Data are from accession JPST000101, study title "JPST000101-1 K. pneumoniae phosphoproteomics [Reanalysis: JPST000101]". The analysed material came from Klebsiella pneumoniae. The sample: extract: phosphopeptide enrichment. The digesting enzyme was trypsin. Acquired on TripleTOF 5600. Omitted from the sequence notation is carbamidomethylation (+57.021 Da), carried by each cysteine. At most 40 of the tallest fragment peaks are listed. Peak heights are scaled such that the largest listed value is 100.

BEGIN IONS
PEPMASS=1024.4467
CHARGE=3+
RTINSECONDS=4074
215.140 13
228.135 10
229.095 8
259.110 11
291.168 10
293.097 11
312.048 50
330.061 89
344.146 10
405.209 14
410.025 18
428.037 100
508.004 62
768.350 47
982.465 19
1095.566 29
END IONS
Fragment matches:
291.168: y3 +GSK
405.209: y4 +N
768.350: y7 +SFE
982.465: y9 +TI
1095.566: y10 +L
344.146: b3 +LDD
229.095: internal NGG
Peptide call: LDDWDGDSDIDCEINGGVLTISFENGSK, 60%
Neutral mass: 3070.318 Da